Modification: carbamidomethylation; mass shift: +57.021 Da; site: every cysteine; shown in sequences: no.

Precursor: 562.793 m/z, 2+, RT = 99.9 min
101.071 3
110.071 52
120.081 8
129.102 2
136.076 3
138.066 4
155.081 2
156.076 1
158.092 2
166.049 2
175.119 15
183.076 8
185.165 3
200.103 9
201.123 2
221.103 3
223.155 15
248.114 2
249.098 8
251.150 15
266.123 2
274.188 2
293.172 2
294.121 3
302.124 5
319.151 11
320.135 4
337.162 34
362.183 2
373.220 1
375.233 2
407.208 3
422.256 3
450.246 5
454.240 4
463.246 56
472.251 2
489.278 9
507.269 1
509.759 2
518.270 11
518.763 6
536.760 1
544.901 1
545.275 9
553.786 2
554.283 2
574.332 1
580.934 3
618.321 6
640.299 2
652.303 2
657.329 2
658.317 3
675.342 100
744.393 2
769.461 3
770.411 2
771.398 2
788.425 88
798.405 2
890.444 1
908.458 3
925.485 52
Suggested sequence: AQHLGENTVR (0.99)
Mods: none | Elemental formula: C46H77N17O16 | Backbone bonds with an ion: 8 of 9 | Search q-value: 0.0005
Labelled peaks: 101.071 is imm(Q), 110.071 is imm(H), 158.092 is y1-NH3, 175.119 is y1, 183.076 is b2-NH3, 200.103 is b2, 201.123 is internal-TV, 223.155 is internal-HL-CO, 251.150 is internal-HL, 266.123 is internal-QH, 274.188 is y2, 319.151 is b3-H2O, 320.135 is b3-NH3, 337.162 is b3, 375.233 is y3, 450.246 is b4, 454.240 is y8-H2O^2, 463.246 is y8^2, 472.251 is y4-NH3, 489.278 is y4, 507.269 is b5, 518.270 is y9-H2O^2, 518.763 is y9-NH3^2, 553.786 is p-H2O^2, 554.283 is p-NH3^2, 618.321 is y5, 657.329 is y6-H2O, 658.317 is y6-NH3, 675.342 is y6, 770.411 is y7-H2O, 771.398 is y7-NH3, 788.425 is y7, 908.458 is y8-NH3, 925.485 is y8

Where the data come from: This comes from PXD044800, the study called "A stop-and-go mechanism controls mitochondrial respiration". Species: Saccharomyces cerevisiae. The sample: material: mitochondria. Proteolytic enzyme: trypsin. Measured on Orbitrap Exploris 480.